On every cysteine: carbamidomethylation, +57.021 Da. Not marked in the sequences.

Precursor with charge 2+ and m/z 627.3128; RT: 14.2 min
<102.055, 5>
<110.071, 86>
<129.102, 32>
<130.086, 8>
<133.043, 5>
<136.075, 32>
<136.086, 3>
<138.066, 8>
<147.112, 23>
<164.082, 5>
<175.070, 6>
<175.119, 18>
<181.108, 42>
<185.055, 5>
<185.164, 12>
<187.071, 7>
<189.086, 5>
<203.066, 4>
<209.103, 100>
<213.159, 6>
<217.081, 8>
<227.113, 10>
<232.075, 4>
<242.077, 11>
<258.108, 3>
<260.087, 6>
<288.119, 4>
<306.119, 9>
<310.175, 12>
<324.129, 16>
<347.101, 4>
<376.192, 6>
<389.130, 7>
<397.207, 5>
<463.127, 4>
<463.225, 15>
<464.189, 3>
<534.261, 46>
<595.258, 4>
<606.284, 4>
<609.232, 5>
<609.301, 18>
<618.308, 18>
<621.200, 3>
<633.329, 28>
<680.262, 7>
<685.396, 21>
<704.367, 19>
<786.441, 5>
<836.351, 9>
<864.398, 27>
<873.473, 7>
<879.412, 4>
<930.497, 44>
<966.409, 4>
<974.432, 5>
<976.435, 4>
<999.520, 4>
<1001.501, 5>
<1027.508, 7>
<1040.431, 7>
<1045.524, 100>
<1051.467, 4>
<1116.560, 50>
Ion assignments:
y1: 175.119
y6: 685.396
y7: 786.441
y8: 873.473
y9: 930.497
y10: 1045.524
y11: 1116.560
b2: 209.103
b3: 324.129
y10-H2O: 1027.508
b3-H2O: 306.119
a2: 181.108
prec-H2O 2+: 618.308
int AN[Deamidated]: 187.071
int ST: 189.086
int N[Deamidated]GS-H2O: 242.077
int N[Deamidated]GS: 260.087
imm H: 110.071
Peptide call: HAN[Deamidated]GSTPTAQLR
Confidence: 99%
Other contenders: -
Modified residues: deamidation on N3
Calculated mass: 1252.6160 Da
Precursor error: -4.0 ppm
Bond coverage: 7 of 11
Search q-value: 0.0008
Protein: Succinate dehydrogenase [ubiquinone] flavoprotein subunit, mitochondrial (LOC116293155, A0A6P8HUS3)
Protein positions: 501-512
Order taken from the database: P7-L11

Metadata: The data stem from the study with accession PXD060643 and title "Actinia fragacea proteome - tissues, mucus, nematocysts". Sample species: Actinia fragacea. Conditions of this sample: material: nematocysts; extract: SDT buffer protein extract, trypsin digest. Digest: trypsin. Measurements were performed with Q Exactive HF as the instrument.